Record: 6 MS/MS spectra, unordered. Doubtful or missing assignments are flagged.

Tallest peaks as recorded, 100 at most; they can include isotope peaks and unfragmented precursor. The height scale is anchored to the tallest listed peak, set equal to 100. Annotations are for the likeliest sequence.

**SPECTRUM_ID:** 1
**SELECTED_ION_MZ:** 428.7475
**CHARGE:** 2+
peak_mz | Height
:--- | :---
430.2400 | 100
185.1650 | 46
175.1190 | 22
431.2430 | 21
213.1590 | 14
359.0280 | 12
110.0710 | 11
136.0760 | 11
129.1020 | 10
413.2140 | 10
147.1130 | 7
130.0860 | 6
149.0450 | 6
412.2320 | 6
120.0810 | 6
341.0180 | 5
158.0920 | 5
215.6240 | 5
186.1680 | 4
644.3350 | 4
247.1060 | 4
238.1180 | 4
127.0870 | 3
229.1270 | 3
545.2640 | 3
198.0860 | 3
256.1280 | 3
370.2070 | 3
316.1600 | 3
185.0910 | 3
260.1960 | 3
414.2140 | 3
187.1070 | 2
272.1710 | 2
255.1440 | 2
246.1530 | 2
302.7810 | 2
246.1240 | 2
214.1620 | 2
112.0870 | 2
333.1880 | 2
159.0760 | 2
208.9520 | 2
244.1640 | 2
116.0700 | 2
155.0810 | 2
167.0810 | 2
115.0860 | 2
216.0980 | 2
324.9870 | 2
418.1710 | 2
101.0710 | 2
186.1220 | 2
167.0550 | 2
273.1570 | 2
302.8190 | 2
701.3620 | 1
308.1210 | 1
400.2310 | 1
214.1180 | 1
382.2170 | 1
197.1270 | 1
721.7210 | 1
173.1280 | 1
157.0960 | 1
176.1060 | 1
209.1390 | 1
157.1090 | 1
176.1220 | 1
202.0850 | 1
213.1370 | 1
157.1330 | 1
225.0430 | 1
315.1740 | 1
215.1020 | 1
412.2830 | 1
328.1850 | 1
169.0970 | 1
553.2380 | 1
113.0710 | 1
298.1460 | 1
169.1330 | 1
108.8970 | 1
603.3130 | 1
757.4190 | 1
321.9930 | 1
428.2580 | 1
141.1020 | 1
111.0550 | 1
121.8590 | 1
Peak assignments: 175.12 = y1 +R; 246.15 = y2 +A; 333.19 = y3 +S; 215.62 = y4++ +P; 545.26 = y5 +D; 644.34 = y6 +V; 757.42 = y7 +L; 213.16 = b2 +VL; 157.11 = y1-H2O; 158.09 = y1-NH3; 229.13 = y2-NH3; 315.17 = y3-H2O; 316.16 = y3-NH3; 412.23 = y4-H2O; 413.21 = y4-NH3; 370.21 = y7-H2O++; 185.17 = a2; 157.10 = internal-PS-CO; 159.08 = internal-SA; 167.08 = internal-PS-H2O; 185.09 = internal-PS; 187.11 = internal-VD-CO; 215.10 = internal-VD; 238.12 = internal-PSA-H2O; 256.13 = internal-PSA; 328.19 = internal-LVD; 112.09 = imm. R-NH3; 176.12 = y1 M+1; 186.17 = a2 M+1; 214.16 = b2 M+1; 414.21 = y4-NH3 M+1
First choice: VLVDPSAR
ID confidence: high
Chemical formula: C37H65N11O12

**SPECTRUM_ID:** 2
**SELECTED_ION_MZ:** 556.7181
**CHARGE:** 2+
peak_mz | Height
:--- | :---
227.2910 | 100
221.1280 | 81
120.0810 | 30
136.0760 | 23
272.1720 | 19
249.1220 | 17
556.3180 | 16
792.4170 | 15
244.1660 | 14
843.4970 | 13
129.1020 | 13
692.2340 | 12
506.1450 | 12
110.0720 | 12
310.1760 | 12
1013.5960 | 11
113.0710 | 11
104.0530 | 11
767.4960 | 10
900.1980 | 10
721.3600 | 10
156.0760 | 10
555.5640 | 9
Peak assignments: 156.08 = y1 +H; 506.15 = y4 +C[+45.9877]NS; 692.23 = y5 +W; 249.12 = b2 +TF; 221.13 = a2; 110.07 = imm. H; 120.08 = imm. F
First choice: TFTAWC[+45.9877]NSH
ID confidence: fairly high
Chemical formula: C48H65N13O14S2

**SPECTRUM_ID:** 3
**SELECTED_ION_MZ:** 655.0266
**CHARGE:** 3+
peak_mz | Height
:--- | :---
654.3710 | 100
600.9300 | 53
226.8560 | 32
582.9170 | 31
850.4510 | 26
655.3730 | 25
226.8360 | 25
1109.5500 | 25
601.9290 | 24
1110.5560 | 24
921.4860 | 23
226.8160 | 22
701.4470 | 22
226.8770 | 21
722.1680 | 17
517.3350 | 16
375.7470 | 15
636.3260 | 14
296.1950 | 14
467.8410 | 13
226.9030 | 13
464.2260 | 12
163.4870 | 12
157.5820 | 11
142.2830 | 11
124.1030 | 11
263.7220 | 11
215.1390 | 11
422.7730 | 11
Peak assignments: 517.34 = y5; 701.45 = y7 +AI; 850.45 = y8 +C[+45.9877]; 921.49 = y9 +A; 1109.55 = y11 +GM; 215.14 = b2 +IT; 296.20 = b3-H2O; 1110.56 = y11 M+1
First choice: ITVVGVGQVGMAC[+45.9877]AISILGK at M+1
ID confidence: fairly high
Chemical formula: C85H152N22O24S3

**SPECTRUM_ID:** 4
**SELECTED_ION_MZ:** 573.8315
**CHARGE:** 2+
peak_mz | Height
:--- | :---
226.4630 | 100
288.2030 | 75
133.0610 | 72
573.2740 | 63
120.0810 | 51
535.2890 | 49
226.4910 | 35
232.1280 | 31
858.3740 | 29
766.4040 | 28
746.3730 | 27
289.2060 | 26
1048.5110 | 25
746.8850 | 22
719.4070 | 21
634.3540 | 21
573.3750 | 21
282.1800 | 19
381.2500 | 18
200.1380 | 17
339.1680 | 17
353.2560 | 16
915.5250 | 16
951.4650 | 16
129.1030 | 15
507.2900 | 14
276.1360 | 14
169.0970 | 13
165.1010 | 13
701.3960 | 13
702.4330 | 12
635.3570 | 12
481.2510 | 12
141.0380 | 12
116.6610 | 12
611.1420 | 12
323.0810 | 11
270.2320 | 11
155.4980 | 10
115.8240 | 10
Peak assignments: 133.06 = y1 +N; 232.13 = y2 +V; 766.40 = y8; 169.10 = b2 +AP; 282.18 = b3 +L; 381.25 = b4 +V; 719.41 = b8; 915.53 = b10 +PV; 701.40 = b8-H2O; 353.26 = a4; 339.17 = internal-PPGS; 535.29 = internal-PPGSPV
First choice: APLVPPGSPVVN
ID confidence: high
Chemical formula: C53H87N13O15

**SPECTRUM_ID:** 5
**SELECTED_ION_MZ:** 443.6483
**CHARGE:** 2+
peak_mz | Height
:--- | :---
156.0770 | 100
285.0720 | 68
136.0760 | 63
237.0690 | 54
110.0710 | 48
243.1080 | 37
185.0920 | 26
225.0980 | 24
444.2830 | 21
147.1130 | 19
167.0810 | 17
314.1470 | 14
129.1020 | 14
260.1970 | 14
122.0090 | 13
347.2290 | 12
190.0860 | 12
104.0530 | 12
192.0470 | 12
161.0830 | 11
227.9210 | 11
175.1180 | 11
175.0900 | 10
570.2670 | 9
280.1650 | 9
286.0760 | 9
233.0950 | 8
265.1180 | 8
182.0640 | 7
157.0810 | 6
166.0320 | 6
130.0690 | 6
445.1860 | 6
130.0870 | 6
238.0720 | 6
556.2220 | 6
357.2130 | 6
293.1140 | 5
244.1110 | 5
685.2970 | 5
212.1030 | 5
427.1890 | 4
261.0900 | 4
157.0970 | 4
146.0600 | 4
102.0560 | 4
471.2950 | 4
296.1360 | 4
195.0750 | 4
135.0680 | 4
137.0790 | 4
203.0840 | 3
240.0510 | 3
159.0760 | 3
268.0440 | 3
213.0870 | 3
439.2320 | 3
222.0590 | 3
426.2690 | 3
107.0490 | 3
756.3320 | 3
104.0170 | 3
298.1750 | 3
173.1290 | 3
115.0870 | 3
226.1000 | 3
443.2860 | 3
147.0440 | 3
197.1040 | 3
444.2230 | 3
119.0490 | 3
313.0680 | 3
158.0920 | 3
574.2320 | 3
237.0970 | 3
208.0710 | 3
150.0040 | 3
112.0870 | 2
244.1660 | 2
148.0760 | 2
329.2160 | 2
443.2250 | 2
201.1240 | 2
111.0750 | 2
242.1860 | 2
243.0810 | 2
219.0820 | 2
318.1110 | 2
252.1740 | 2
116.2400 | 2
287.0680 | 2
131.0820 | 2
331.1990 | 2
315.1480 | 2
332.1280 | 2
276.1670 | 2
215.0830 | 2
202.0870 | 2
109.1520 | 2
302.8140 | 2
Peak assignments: 156.08 = y1 +H; 243.11 = y2 +S; 314.15 = y3 +A; 574.23 = y5 +EM; 313.07 = b2 +C[+45.9877]Y; 225.10 = y2-H2O; 296.14 = y3-H2O; 556.22 = y5-H2O; 122.01 = a1; 285.07 = a2; 131.08 = internal-AS-CO; 159.08 = internal-AS; 175.09 = internal-MA-CO; 203.08 = internal-MA; 233.10 = internal-EM-CO; 243.08 = internal-EM-H2O; 261.09 = internal-EM; 265.12 = internal-YE-CO; 293.11 = internal-YE; 332.13 = internal-EMA; 102.06 = imm. E; 104.05 = imm. M; 110.07 = imm. H; 136.08 = imm. Y; 111.08 = imm. H M+1; 137.08 = imm. Y M+1; 157.08 = y1 M+1; 226.10 = y2-H2O M+1; 244.11 = y2 M+1; 286.08 = a2 M+1; 315.15 = y3 M+1
First choice: C[+45.9877]YEMASH
ID confidence: medium

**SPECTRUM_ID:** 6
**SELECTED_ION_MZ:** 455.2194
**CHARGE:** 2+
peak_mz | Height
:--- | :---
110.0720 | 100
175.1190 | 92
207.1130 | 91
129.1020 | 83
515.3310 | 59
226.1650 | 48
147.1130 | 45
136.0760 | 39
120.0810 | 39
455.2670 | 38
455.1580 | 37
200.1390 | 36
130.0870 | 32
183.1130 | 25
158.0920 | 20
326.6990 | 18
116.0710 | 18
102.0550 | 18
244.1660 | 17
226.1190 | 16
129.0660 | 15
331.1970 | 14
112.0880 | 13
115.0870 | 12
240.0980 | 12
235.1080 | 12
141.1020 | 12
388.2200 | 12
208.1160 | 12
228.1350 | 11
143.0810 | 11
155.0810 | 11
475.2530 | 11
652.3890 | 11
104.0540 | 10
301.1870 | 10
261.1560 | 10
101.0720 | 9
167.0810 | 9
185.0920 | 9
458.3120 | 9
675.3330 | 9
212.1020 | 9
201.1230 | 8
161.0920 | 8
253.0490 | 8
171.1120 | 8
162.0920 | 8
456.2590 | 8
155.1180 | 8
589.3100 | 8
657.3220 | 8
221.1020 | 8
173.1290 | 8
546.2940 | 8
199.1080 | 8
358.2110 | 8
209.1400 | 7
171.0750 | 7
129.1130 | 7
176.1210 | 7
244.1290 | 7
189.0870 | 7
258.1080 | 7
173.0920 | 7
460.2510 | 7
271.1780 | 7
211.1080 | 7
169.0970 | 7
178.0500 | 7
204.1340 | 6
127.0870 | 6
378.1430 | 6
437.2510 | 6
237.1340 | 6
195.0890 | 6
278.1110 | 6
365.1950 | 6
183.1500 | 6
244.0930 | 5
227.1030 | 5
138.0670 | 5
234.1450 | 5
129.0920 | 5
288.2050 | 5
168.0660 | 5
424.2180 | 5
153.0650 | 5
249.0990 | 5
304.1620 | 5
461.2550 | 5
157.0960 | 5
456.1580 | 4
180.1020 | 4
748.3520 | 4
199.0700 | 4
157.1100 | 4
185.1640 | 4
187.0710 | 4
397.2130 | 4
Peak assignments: 147.11 = y1 +K; 234.15 = y2 +S; 331.20 = y3 +P; 388.22 = y4 +G; 475.25 = y5 +S; 546.29 = y6 +A; 675.33 = y7 +E; 235.11 = b2 +SF; 129.10 = y1-H2O; 130.09 = y1-NH3; 657.32 = y7-H2O; 207.11 = a2; 102.06 = imm. E; 120.08 = imm. F; 208.12 = a2 M+1
First choice: SFEASGPSK
ID confidence: fairly high
Chemical formula: C39H60N10O15

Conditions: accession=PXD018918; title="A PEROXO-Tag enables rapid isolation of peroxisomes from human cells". Source organism: Homo sapiens. The study introduces a peroxisome-targeted 3XHA epitope tag (PEROXO-Tag) and an anti-HA immunoprecipitation workflow for rapid isolation of peroxisomes from HEK293T cells, characterised by proteomics. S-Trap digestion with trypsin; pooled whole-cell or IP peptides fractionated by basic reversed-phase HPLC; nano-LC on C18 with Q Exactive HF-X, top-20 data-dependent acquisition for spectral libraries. For digestion, trypsin was used. For these measurements the instrument was Q Exactive HF-X.